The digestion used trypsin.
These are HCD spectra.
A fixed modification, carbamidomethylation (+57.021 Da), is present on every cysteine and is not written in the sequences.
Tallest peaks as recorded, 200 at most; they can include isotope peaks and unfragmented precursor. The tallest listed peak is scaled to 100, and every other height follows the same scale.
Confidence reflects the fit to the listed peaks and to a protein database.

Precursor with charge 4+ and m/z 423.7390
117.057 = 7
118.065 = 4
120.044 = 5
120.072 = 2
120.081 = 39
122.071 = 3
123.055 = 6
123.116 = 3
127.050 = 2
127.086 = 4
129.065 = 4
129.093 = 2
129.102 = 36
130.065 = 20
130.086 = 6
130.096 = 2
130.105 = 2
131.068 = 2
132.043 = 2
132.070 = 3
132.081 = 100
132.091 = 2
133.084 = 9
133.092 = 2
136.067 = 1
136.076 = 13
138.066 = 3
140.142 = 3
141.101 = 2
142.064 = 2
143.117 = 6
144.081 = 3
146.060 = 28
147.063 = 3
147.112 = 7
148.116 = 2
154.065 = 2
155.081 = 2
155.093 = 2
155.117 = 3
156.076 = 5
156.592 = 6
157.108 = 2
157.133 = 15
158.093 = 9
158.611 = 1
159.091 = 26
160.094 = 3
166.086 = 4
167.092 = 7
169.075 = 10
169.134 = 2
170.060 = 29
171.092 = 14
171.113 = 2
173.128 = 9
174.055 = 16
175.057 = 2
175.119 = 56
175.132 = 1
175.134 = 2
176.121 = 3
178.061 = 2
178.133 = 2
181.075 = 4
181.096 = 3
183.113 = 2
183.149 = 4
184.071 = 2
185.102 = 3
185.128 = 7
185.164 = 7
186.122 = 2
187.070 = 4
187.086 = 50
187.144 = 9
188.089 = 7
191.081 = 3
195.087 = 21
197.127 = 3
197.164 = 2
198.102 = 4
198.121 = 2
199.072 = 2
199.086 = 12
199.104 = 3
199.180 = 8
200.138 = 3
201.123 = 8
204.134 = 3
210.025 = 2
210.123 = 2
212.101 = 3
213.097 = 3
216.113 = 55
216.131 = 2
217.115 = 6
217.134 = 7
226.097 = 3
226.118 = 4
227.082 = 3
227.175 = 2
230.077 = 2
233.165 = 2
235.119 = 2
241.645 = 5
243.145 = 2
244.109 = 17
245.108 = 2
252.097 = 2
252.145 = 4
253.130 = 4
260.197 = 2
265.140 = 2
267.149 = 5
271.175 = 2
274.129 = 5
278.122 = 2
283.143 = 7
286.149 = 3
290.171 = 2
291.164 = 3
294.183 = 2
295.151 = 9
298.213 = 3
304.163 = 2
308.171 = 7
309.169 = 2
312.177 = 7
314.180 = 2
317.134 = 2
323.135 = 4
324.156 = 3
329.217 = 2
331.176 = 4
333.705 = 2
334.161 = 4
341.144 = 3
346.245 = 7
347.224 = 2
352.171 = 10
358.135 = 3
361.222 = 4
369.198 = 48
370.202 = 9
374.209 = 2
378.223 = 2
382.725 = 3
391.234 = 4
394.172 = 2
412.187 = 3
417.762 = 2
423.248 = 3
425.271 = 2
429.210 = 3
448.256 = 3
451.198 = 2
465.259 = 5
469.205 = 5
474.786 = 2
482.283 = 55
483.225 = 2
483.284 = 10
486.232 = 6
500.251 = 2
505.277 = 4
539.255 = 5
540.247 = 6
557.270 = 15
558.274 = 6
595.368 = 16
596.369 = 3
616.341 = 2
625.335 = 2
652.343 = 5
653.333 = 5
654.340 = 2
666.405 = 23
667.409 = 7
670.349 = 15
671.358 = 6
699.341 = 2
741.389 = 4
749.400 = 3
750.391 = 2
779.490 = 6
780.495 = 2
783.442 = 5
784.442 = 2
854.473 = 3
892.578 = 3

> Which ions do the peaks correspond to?
* 175.119 = y1 +R
* 312.177 = y2 +H
* 156.592 = y2^2
* 369.198 = y3 +G
* 185.102 = y3^2
* 482.283 = y4 +L
* 241.645 = y4^2
* 595.368 = y5 +I
* 666.405 = y6 +A
* 333.705 = y6^2
* 779.490 = y7 +I
* 892.578 = y8 +I
* 244.109 = b2 +GW
* 157.108 = y1-H2O
* 158.093 = y1-NH3
* 295.151 = y2-NH3
* 352.171 = y3-NH3
* 465.259 = y4-NH3
* 226.097 = b2-H2O
* 216.113 = a2
* 298.213 = int. AII
* 308.171 = int. LGH
* 314.180 = int. NKA
* 358.135 = int. GADN
* 429.210 = int. ADNK
* 159.091 = imm(W)
* 160.094 = imm(W) 13C
* 176.121 = y1 13C
* 217.115 = a2 13C
* 370.202 = y3 13C
* 483.284 = y4 13C
* 596.369 = y5 13C
* 667.409 = y6 13C
* 780.495 = y7 13C

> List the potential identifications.
GWGADNKAIIAILGHR, 99%